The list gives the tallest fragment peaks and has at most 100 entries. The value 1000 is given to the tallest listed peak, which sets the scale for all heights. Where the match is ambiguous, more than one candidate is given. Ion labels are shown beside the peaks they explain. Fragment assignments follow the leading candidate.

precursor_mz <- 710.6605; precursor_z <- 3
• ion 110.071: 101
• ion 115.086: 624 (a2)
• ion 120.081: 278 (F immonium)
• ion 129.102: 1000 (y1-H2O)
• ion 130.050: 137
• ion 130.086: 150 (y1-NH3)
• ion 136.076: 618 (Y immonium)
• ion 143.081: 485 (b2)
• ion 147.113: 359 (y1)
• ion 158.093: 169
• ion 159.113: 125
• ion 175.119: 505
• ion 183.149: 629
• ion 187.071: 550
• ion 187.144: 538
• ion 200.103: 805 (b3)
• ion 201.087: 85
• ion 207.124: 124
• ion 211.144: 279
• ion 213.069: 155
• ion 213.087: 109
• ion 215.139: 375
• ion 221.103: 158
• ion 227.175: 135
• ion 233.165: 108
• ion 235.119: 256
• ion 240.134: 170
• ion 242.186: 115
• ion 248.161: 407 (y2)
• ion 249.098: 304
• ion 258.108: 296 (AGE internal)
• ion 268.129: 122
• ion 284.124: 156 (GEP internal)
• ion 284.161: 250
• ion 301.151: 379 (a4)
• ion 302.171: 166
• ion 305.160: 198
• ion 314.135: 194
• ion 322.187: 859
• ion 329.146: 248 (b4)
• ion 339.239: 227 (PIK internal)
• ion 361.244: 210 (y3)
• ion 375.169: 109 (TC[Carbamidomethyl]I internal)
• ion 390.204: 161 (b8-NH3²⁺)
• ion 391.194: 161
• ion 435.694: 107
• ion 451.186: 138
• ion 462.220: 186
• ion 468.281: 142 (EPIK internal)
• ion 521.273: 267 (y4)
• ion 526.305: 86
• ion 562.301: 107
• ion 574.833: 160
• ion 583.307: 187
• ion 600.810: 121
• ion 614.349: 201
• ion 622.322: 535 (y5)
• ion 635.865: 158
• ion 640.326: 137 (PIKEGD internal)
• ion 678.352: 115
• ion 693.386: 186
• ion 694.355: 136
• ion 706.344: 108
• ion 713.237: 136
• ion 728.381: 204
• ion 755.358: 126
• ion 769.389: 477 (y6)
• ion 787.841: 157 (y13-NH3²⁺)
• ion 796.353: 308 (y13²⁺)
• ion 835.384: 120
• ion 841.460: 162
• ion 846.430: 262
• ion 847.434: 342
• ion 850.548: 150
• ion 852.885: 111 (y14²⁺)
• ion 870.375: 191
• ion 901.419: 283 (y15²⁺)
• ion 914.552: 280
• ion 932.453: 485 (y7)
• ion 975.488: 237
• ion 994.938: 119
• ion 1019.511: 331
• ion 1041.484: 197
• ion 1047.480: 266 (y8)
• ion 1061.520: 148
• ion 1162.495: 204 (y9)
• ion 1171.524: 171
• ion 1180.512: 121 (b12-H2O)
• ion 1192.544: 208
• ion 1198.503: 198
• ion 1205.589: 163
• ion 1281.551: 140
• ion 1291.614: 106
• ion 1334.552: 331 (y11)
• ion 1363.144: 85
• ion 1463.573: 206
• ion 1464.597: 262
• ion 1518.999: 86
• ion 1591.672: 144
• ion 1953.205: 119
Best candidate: AAGEPIKEGDN[Deamidated]DYFTC[Carbamidomethyl]ITK
Estimated confidence: almost certain
Modifications: deamidation on N11 and carbamidomethylation on C16 | Molecular formula: C92H140N22O34S | Intensity explained: 43% | Protein: DnaJ homolog subfamily C member 2 (DNAJC2, Q99543) | Residues the ladder does not order: K7-E8, G9-D10

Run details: The sample was taken from Homo sapiens. Sample conditions: clinical group: histologically normal; time: adult; material: testis; extract: basic reversed-phase peptide fractionation; method: basic reversed-phase fractionation, LTQ Orbitrap Elite; fraction: 24. Proteins were cut into peptides with trypsin. Fragmentation technique: HCD.